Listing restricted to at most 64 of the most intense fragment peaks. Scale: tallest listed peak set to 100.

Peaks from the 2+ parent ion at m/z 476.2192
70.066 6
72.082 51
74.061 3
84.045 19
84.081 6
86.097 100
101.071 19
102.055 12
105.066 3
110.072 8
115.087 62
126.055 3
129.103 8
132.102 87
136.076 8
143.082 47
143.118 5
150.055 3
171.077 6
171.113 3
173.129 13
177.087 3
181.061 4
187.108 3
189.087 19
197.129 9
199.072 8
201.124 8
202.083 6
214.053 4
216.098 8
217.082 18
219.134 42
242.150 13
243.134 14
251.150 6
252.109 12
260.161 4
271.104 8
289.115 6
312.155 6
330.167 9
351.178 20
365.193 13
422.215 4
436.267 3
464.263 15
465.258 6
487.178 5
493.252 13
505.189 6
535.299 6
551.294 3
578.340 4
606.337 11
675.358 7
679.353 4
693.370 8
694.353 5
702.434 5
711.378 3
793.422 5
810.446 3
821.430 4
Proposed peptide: SESNSVESL [0.95]
Modified residues: none
Formula: C37H62N10O19
Monoisotopic mass: 950.4193 Da
Mass error: +4.8 ppm
Share of listed intensity explained: 49%
Bonds covered: 4 of 8
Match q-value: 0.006
Protein: Angio-associated migratory cell protein (AAMP, Q13685)
Order not shown by the fragments: S1-E2, S3-S5, V6-E7
Peak labels:
72.082 Imm-V
84.045 Imm-E-H2O
86.097 Imm-L/I
102.055 Imm-E
132.102 y1
187.108 SV internal
189.087 a2
199.072 b2-H2O
201.124 y2-H2O
202.083 SN internal
217.082 b2
219.134 y2
271.104 SNS-H2O internal
289.115 SNS internal
330.167 y3-H2O
487.178 b5-H2O
505.189 b5
Probable co-eluting peptide: AAVNHISQL, charge 2, m/z 476.77; its peaks: b2 143.082, b3 242.150, y2 260.161, b5 493.252, b6 606.337, b7 693.370, y6 711.378, y7 810.446, b8 821.430

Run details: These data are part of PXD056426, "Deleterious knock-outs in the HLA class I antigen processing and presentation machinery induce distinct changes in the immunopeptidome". The sample was obtained from Homo sapiens. HLA-I complexes immunoprecipitated with cross-linked W6/32 antibody from 10^8 cells, C18 desalting, iRT spike-in; Easy-nLC 1200 with 450 mm C18 column, 120 min gradient, Q Exactive HF-X, DDA Top20 and DIA. The sample: strain: HAP1; material: cultured cells; extract: HLA class I immunopeptides (W6/32 immunoprecipitation). The workflow contained no protease digestion step. Peptides were fragmented with HCD.